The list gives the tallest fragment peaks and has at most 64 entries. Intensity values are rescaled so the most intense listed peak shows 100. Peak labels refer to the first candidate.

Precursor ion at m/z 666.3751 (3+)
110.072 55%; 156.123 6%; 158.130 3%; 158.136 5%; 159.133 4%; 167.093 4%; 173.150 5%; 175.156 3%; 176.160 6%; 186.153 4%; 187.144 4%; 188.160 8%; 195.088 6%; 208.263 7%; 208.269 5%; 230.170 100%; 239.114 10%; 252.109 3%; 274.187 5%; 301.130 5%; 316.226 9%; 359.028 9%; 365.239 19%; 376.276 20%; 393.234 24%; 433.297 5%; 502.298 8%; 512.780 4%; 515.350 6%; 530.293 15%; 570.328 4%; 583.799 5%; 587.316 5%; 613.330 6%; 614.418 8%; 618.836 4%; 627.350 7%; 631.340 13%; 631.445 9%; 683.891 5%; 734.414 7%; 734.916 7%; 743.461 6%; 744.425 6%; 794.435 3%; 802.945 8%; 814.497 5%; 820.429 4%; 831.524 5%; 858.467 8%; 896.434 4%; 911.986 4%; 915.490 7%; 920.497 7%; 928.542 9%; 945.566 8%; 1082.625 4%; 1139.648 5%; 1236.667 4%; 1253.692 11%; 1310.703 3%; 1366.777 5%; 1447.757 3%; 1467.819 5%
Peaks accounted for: 376.276 y1 | 631.445 y3 | 316.226 y3 2+ | 831.524 y5 | 945.566 y6 | 1082.625 y7 | 1139.648 y8 | 570.328 y8 2+ | 1253.692 y9 | 627.350 y9 2+ | 1366.777 y10 | 683.891 y10 2+ | 1467.819 y11 | 734.414 y11 2+ | 802.945 y12 2+ | 393.234 b1 | 530.293 b2 | 631.340 b3 | 744.425 b4 | 858.467 b5 | 915.490 b6 | 583.799 b8 2+ | 515.350 y2-NH3 | 614.418 y3-NH3 | 743.461 y4-NH3 | 814.497 y5-NH3 | 928.542 y6-NH3 | 1236.667 y9-NH3 | 618.836 y9-NH3 2+ | 794.435 y12-NH3 2+ | 613.330 b3-H2O | 365.239 a1 | 502.298 a2 | 167.093 internal GH-CO | 195.088 internal GH | 239.114 internal HT | 252.109 internal HN | 110.072 immonium H | 230.170 tag ion | 734.916 y11 2+ iso1
Ranked matches:
1. [TMT6plex]-YHTINGHNAEVRK[TMT6plex]	99%
Modifications: a TMT 6/10/11-plex tag on the N-terminus and a TMT 6/10/11-plex tag on K13
Error: +1.3 ppm
Intensity explained: 79%
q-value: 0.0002
From protein: Heterogeneous nuclear ribonucleoproteins A2/B1 (HNRNPA2B1, P22626)
Protein's organism: Homo sapiens
Precursor neutral mass: 1996.103 Da
Stretches of unproven order: A9-E10, V11-R12

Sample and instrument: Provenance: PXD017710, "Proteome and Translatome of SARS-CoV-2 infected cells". The sample was taken from Homo sapiens. Conditions of this sample: run type: fraction series; material: cells; fraction: 5. Proteolysis was carried out with trypsin. Note that the data were acquired on Q Exactive HF with HCD fragmentation.